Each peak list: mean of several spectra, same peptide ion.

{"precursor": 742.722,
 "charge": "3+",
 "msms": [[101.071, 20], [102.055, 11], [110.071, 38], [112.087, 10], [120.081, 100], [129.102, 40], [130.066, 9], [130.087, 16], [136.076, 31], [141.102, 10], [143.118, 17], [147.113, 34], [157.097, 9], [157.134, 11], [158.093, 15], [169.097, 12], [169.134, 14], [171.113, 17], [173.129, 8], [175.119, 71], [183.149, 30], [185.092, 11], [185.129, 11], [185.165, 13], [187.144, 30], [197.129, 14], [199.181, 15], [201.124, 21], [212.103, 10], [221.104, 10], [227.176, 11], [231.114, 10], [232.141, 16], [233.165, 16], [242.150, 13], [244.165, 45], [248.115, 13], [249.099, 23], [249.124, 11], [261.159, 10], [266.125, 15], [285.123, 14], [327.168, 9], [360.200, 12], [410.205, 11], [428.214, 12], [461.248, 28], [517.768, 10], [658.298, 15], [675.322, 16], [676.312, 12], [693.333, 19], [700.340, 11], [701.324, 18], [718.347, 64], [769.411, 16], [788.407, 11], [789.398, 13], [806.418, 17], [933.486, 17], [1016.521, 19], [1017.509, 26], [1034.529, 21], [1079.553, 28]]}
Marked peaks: y1 +R at 175.12, y2 +G at 232.14, y3 +Q at 360.20, y4 +T at 461.25, y6 +QE at 718.35, y9 +FTI at 1079.55, b2 +QH at 266.13, b6 at 693.33, b7 +L at 806.42, b9 +LD at 1034.53, b9++ at 517.77, y1-NH3 at 158.09, y6-H2O at 700.34, y6-NH3 at 701.32, b2-H2O at 248.12, b2-NH3 at 249.10, b6-H2O at 675.32, b6-NH3 at 676.31, b7-H2O at 788.41, b7-NH3 at 789.40, b9-H2O at 1016.52, b9-NH3 at 1017.51, a1 at 101.07, int. LL-CO at 199.18, int. LL at 227.18, int. FT-H2O at 231.11, int. LF-CO at 233.17, int. IQ at 242.15, int. FT at 249.12, int. LF at 261.16, int. PTQ at 327.17, int. PTQT at 428.21, imm(E) at 102.06, imm(H) at 110.07, imm(R-NH3) at 112.09, imm(F) at 120.08
Proposed sequence: QHPTQTLLDLFTIQETQGR (99%)
Share of listed intensity explained: 61%; Bonds covered: 10 of 18; Protein match: Aspartate carbamoyltransferase catalytic subunit (pyrB, P0A786); Organism: Escherichia coli

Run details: The sample comes from Escherichia coli. Spectra were acquired by HCD fragmentation.